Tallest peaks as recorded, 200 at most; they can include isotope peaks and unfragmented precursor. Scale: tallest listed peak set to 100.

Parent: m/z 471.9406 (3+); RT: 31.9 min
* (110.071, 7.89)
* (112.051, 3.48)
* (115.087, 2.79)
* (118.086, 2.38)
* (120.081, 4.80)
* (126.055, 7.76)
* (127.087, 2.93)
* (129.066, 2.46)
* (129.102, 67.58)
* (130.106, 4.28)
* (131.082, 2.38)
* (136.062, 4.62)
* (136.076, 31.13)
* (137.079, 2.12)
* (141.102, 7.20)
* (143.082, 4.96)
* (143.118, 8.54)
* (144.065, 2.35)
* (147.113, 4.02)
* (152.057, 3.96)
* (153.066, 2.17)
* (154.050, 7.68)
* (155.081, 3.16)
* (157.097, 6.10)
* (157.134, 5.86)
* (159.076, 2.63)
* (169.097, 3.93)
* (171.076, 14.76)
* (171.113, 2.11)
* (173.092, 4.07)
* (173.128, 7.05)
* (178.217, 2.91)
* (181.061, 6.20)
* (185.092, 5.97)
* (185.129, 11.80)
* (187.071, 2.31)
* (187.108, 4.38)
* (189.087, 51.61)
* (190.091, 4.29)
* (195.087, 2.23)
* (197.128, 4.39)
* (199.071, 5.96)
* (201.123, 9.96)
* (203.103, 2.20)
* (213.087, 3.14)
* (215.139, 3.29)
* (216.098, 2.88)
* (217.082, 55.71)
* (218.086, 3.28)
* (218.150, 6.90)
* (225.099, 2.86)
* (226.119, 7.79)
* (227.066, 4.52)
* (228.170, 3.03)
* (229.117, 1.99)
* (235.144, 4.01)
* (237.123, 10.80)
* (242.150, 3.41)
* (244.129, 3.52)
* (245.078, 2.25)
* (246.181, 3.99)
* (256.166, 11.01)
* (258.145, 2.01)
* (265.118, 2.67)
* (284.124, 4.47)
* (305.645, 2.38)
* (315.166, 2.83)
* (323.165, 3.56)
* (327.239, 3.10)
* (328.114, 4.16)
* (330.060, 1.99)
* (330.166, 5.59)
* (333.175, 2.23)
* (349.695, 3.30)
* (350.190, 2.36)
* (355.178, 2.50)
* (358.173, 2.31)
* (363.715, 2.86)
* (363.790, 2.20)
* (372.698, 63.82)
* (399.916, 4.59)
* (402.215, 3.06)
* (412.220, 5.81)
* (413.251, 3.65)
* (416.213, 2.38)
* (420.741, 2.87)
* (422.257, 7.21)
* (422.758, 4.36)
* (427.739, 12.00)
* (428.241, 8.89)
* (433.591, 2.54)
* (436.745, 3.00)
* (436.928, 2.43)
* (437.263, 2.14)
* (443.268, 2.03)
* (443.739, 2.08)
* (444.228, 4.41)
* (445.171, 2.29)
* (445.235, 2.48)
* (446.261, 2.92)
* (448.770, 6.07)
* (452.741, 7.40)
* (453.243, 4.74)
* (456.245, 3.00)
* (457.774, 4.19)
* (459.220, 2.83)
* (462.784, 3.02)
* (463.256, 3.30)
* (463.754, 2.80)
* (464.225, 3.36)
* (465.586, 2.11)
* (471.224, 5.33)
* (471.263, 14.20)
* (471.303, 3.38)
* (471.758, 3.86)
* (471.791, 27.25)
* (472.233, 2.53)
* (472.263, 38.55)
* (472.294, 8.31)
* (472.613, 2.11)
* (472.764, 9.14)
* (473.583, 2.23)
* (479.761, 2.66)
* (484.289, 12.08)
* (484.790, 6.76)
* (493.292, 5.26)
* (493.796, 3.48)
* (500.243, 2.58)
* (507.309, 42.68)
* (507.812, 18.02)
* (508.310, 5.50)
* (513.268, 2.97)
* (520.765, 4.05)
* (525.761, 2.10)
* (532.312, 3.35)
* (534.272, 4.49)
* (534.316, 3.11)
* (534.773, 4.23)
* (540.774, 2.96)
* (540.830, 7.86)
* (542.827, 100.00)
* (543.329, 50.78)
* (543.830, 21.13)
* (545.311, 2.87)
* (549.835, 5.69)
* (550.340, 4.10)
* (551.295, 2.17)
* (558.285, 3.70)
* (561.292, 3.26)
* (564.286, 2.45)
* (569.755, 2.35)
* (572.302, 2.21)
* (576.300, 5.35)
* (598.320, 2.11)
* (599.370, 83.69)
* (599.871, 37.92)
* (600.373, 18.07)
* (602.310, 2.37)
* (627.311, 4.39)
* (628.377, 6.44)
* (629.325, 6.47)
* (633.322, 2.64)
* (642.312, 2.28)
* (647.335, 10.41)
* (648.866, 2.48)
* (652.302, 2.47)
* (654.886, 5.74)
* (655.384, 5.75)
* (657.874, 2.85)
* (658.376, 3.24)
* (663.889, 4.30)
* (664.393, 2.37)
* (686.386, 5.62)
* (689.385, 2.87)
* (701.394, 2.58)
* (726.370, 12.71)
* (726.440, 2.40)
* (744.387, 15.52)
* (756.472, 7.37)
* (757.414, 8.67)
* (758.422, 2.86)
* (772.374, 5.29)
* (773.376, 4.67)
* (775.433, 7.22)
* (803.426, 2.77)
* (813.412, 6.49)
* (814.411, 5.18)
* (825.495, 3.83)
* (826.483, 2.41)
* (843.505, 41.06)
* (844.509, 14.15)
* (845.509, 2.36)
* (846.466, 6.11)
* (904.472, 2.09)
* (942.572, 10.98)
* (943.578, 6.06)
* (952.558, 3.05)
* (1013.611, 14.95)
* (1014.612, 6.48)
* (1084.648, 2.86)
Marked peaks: {"118.086": "y1", "246.181": "y2", "628.377": "y5", "756.472": "y6", "843.505": "y7", "422.257": "y7²⁺", "942.572": "y8", "1013.611": "y9", "507.309": "y9²⁺", "1084.648": "y10", "542.827": "y10²⁺", "599.370": "y11²⁺", "399.916": "y11³⁺", "663.889": "y12²⁺", "217.082": "b2", "330.166": "b3", "648.866": "b12²⁺", "228.170": "y2-H2O", "825.495": "y7-H2O", "826.483": "y7-NH3", "413.251": "y7-H2O²⁺", "462.784": "y8-H2O²⁺", "534.316": "y10-NH3²⁺", "654.886": "y12-H2O²⁺", "655.384": "y12-NH3²⁺", "199.071": "b2-H2O", "463.256": "b9-NH3²⁺", "189.087": "a2", "115.087": "int AA-CO", "143.082": "int AA", "143.118": "int AV-CO", "157.134": "int IA-CO", "171.113": "int AV", "185.129": "int IA", "187.108": "int VS", "242.150": "int AAV", "256.166": "int IAA", "258.145": "int EK", "471.303": "int VSKR", "190.091": "a2 isotope", "218.086": "b2 isotope", "422.758": "y7²⁺ isotope", "463.754": "b9-NH3²⁺ isotope", "507.812": "y9²⁺ isotope", "508.310": "y9²⁺ 2nd isotope", "543.329": "y10²⁺ isotope", "543.830": "y10²⁺ 2nd isotope", "599.871": "y11²⁺ isotope", "600.373": "y11²⁺ 2nd isotope", "664.393": "y12²⁺ isotope", "844.509": "y7 isotope", "845.509": "y7 2nd isotope", "943.578": "y8 isotope", "1014.612": "y9 isotope"}
Top candidate: SEIAAVSKRPEKV, probability 99%
Elemental formula: C61H108N18O20
Monoisotopic mass: 1412.7987 Da
Share of listed intensity explained: 47%
Backbone bonds with an ion: 10 of 12
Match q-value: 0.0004
Protein match: Trifunctional enzyme subunit alpha, mitochondrial (HADHA, P40939)
Location: 482-494
Residues whose order the peaks leave open: R9-E11
Another precursor seems to contribute: PADKTNVKA (2+), giving b2 169.097, y2 218.150, b3 284.124, b4 412.220, b5 513.268, y5 532.312, b6 627.311, y7 775.433, y8 846.466

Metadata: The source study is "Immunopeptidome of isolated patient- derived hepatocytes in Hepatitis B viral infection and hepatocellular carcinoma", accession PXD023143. Taxon: Homo sapiens. The sample: extract: HLA-I bound peptides (immunoprecipitation). Note that the peptides were measured with no protease digestion. MS instrument: Orbitrap Fusion Lumos | fragmentation: HCD.